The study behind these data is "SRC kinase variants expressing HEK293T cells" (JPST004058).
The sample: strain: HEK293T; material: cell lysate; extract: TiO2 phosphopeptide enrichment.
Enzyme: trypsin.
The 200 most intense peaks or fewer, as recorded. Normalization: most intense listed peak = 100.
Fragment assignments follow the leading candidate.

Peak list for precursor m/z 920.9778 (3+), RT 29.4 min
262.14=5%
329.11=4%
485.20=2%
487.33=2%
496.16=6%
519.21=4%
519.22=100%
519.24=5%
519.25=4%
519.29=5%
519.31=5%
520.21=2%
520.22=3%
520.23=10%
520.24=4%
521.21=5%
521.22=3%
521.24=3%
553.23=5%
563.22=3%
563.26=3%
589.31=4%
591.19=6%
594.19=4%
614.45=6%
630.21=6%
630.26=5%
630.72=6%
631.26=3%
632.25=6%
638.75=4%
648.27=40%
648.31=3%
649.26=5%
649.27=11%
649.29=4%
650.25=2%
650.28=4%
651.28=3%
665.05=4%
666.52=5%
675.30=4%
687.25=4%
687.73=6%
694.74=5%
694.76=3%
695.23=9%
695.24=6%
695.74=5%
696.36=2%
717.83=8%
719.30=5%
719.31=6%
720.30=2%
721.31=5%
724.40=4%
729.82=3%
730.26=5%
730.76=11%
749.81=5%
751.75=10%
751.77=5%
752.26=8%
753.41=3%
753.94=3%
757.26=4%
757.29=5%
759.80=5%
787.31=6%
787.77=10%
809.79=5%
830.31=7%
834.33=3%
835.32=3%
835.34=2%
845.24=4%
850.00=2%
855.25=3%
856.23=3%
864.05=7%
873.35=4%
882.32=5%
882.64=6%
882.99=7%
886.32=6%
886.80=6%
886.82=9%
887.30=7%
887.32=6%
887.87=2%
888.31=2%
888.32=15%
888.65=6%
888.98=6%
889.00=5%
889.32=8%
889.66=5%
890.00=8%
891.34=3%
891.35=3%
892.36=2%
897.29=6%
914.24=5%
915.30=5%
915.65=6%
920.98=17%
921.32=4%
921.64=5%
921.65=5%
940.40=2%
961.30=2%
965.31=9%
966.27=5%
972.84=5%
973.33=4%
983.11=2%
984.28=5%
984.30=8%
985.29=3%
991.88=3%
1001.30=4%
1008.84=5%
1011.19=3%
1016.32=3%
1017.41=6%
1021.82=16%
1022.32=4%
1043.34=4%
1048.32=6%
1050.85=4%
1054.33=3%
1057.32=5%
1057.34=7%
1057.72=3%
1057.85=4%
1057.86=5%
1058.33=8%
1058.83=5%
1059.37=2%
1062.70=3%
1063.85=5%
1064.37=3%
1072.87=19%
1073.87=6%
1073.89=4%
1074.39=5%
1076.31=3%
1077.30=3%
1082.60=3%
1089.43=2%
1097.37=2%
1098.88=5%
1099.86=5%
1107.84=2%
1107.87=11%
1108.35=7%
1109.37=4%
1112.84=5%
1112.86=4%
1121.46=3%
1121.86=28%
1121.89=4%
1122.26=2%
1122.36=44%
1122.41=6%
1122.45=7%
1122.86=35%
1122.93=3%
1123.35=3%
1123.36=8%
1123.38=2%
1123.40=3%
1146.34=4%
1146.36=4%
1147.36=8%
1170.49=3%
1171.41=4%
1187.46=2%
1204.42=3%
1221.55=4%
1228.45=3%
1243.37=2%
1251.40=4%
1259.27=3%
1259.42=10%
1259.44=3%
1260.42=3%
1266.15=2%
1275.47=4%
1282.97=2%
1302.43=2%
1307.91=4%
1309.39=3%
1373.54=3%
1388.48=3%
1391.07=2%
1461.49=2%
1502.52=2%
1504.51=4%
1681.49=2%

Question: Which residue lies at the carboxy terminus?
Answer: K (lysine).

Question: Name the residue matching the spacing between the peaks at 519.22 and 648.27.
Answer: Spacing 129.05 -> glutamate (E), residue mass 129.04.

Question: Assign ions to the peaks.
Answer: 262.14 -> y2 +DK | 519.22 -> y4 +PC[Carbamidomethyl] | 648.27 -> y5 +E | 719.30 -> y6 +A | 834.33 -> y7 +D | 891.35 -> y8 +G | 594.19 -> y10^2 +S[Phospho]E | 1302.43 -> y11 +D | 1502.52 -> y13 +EA | 751.75 -> y13^2 | 882.64 -> y22^3 | 845.24 -> b6 | 1146.36 -> b9 +DDA | 1259.42 -> b10 +I | 630.21 -> b10^2 | 1388.48 -> b11 +E | 694.74 -> b11^2 | 730.26 -> b12^2 +A | 787.77 -> b13^2 +D | 1021.82 -> b17^2 | 1057.34 -> b18^2 +A | 1121.86 -> b19^2 +E | 1307.91 -> b22^2 +PC[Carbamidomethyl]D | 630.26 -> y5-18 | 873.35 -> y8-18 | 1089.43 -> y10-98 | 1204.42 -> y11-98 | 1275.47 -> y12-98 | 835.32 -> y15-17^2 | 1050.85 -> y19-18^2 | 886.80 -> b15-98^2 | 972.84 -> b17-98^2 | 1048.32 -> b18-18^2 | 1072.87 -> b19-98^2 | 1112.84 -> b19-18^2 | 888.32 -> precursor-98^3 | 915.30 -> precursor-17^3 | 920.98 -> precursor^3 | 630.72 -> b10^2+i | 631.26 -> y5-18+i | 649.26 -> y5+i | 649.27 -> y5+i | 650.28 -> y5+2i | 651.28 -> y5+3i | 695.24 -> b11^2+i | 720.30 -> y6+i | 835.34 -> y7+i | 887.30 -> b15-98^2+i | 888.65 -> precursor-98^3+i | 889.00 -> precursor-98^3+2i | 921.32 -> precursor^3+i | 921.65 -> precursor^3+2i | 1022.32 -> b17^2+i | 1057.85 -> b18^2+i | 1122.36 -> b19^2+i | 1122.86 -> b19^2+2i | 1123.36 -> b19^2+3i | 1260.42 -> b10+i

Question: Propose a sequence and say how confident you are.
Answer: DHFY[Phospho]SDDDAIEADS[Phospho]EGDAEPC[Carbamidomethyl]DK - good